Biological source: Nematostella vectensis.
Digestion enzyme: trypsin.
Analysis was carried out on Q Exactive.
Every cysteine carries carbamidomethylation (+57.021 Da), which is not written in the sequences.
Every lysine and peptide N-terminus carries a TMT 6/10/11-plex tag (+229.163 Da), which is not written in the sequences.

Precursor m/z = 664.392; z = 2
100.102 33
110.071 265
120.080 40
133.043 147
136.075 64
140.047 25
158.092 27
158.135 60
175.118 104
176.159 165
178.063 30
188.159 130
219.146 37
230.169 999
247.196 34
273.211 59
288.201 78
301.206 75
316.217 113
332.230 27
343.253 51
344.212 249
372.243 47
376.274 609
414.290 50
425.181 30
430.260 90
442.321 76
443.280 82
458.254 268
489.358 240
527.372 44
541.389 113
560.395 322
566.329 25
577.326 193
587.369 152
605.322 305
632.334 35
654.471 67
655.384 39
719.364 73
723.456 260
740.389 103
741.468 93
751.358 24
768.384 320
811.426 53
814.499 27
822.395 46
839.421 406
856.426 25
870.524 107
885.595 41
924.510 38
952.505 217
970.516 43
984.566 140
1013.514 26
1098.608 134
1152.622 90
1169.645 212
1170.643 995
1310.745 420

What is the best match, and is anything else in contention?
{"NNFYAIK": "firm, 99%"}

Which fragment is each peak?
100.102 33 n/a
110.071 265 n/a
120.080 40 Imm-F
133.043 147 n/a
136.075 64 Imm-Y
140.047 25 n/a
158.092 27 n/a
158.135 60 n/a
175.118 104 n/a
176.159 165 n/a
178.063 30 n/a
188.159 130 n/a
219.146 37 n/a
230.169 999 cleaved tag
247.196 34 n/a
273.211 59 n/a
288.201 78 n/a
301.206 75 n/a
316.217 113 a1
332.230 27 n/a
343.253 51 n/a
344.212 249 b1
372.243 47 n/a
376.274 609 y1
414.290 50 n/a
425.181 30 int. NFY
430.260 90 a2
442.321 76 n/a
443.280 82 n/a
458.254 268 b2
489.358 240 y2
527.372 44 n/a
541.389 113 n/a
560.395 322 y3
566.329 25 n/a
577.326 193 a3
587.369 152 n/a
605.322 305 b3
632.334 35 n/a
654.471 67 n/a
655.384 39 p-H2O 2+
719.364 73 n/a
723.456 260 y4
740.389 103 a4
741.468 93 n/a
751.358 24 b4-NH3
768.384 320 b4
811.426 53 a5
814.499 27 n/a
822.395 46 b5-NH3
839.421 406 b5
856.426 25 n/a
870.524 107 y5
885.595 41 n/a
924.510 38 a6
952.505 217 b6
970.516 43 n/a
984.566 140 y6
1013.514 26 n/a
1098.608 134 n/a
1152.622 90 n/a
1169.645 212 n/a
1170.643 995 n/a
1310.745 420 n/a